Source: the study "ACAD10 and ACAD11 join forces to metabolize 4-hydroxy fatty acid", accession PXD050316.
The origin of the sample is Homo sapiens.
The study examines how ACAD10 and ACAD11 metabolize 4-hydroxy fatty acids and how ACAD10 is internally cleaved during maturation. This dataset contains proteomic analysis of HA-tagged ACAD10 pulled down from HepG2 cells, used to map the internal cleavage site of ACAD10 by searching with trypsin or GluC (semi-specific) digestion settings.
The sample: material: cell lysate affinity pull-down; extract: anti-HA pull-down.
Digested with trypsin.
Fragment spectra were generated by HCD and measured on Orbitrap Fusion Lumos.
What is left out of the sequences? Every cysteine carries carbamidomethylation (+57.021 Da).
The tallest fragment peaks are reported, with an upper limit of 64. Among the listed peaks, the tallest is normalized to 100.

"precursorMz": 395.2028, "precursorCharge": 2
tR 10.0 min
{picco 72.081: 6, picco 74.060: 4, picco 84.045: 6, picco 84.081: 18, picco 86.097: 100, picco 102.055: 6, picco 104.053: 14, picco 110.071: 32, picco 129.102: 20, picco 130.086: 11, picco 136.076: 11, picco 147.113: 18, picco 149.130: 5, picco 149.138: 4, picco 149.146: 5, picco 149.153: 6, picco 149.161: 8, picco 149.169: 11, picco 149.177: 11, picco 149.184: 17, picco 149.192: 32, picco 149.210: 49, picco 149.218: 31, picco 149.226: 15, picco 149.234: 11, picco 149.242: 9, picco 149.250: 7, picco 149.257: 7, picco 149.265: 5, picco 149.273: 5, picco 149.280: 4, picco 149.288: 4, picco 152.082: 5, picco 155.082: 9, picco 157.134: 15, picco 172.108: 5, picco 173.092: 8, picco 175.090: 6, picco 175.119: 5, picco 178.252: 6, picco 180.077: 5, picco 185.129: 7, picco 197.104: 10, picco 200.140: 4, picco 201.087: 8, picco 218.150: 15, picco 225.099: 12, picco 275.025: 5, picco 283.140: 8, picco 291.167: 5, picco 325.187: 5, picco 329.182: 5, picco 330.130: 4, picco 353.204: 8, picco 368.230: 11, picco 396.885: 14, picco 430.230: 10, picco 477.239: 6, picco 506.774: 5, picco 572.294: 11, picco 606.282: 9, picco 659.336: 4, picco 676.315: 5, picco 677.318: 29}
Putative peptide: IAEEEAK - 0.95
Molecular formula: C33H56N8O14 | Calculated mass: 788.3916 Da | Error: -0.7 ppm | Bond coverage: 4 of 6 | Order not shown by the fragments: none
Fragment matches: {"147.113": "y1", "218.150": "y2", "676.315": "y6", "185.129": "b2", "129.102": "y1-H2O", "130.086": "y1-NH3", "200.140": "y2-H2O", "329.182": "y3-H2O", "157.134": "a2", "330.130": "AEE internal", "84.045": "imm(E-H2O)", "84.081": "imm(K-NH3)", "86.097": "imm(L/I)", "102.055": "imm(E)"}